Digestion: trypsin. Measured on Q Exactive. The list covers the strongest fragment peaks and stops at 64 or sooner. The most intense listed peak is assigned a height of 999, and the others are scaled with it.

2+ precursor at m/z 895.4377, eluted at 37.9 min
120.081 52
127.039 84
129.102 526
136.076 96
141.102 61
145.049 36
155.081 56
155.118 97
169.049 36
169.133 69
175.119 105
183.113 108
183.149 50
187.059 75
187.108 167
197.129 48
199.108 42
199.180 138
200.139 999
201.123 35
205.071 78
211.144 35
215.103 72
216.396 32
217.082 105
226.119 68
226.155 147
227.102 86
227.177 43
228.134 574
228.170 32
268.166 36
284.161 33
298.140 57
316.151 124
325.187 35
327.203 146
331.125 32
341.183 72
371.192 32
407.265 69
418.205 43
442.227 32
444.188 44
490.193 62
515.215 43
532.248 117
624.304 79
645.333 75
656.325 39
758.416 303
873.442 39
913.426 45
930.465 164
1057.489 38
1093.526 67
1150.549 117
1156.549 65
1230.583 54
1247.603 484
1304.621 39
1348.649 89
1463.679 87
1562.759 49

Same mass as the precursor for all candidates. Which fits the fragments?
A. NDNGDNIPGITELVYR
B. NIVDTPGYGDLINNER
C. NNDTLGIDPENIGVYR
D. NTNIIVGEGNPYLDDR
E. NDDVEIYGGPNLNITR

NIVDTPGYGDLINNER, listed as B. Ion matches (b and y): 1 for A, 17 for B, 1 for C, 1 for D and 1 for E.

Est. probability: 99%
Peaks accounted for:
- y1, 175.119
- y3, 418.205
- y4, 532.248
- y5, 645.333
- y6, 758.416
- y7, 873.442
- y8, 930.465
- y9, 1093.526
- y10, 1150.549
- y11, 1247.603
- y11(2+), 624.304
- y12, 1348.649
- y13, 1463.679
- y14, 1562.759
- b2, 228.134
- b3, 327.203
- b4, 442.227
- y11-17, 1230.583
- a2, 200.139
- internal PG, 155.081
- internal VD-28, 187.108
- internal TP, 199.108
- internal LI-28, 199.180
- internal VD, 215.103
- internal DT, 217.082
- internal LI, 227.177
- internal VDT-18, 298.140
- internal VDT, 316.151
- internal PGYGD, 490.193
- imm. Y, 136.076